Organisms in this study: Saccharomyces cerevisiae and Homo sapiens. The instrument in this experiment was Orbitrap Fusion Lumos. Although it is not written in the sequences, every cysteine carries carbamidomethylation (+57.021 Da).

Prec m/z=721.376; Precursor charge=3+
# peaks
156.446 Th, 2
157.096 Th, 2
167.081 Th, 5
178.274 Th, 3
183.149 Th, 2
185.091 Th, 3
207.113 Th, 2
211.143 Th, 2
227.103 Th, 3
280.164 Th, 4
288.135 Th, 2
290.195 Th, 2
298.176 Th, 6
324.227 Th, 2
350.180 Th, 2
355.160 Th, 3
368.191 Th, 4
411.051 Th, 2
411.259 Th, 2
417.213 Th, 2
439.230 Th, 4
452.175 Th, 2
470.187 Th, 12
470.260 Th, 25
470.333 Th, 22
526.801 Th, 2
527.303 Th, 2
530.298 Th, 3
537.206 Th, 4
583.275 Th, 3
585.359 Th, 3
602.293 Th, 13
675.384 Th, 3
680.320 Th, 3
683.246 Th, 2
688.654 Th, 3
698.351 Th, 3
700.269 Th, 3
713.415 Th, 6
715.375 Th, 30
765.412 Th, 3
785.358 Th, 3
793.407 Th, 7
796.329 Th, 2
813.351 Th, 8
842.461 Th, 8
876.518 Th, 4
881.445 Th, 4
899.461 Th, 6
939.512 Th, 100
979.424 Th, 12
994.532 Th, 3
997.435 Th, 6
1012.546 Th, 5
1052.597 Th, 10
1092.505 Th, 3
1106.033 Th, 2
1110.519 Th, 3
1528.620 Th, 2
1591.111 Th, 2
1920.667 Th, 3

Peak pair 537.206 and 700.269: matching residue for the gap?
The difference is 163.063, which corresponds to tyrosine (Y), residue mass 163.063.

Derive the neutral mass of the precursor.
Take the m/z, subtract 1.00728, multiply what remains by 3, and you get 2161.106 Da.

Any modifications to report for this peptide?
Yes, modified as follows: phosphorylation on S3.

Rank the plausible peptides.
ANS(+79.97)LAYLPSILPEQDPLLK 99%

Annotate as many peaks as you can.
mz,ion
157.096,PS-CO internal
167.081,PS-H2O internal
183.149,LP-CO internal
185.091,PS internal
211.143,LP internal
227.103,PE internal
280.164,LPS-H2O internal
298.176,LPS internal
324.227,ILP internal
355.160,PEQ internal
368.191,b4-H3PO4
411.259,LPSI internal
439.230,b5-H3PO4
470.187,PEQD internal
470.260,y8++
470.333,y4
526.801,y9++
527.303,y9++ 13C
537.206,b5
585.359,y5
602.293,b6-H3PO4
675.384,y12++
680.320,PEQDPL internal
683.246,b6-NH3
700.269,b6
713.415,y6
715.375,precursor-H2O+++
785.358,a7
796.329,b7-NH3
813.351,b7
842.461,y7
899.461,b9-H3PO4
939.512,y8
979.424,b9-H2O
997.435,b9
1012.546,b10-H3PO4
1052.597,y9
1092.505,b10-H2O
1110.519,b10

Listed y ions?
y4, y5, y6, y7, y8, y9 and y12.

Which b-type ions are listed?
b5, b6, b7, b9 and b10.

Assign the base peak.
The ion observed at m/z 939.512 is y8. It represents the last 8 residues (PEQDPLLK), charge 1+.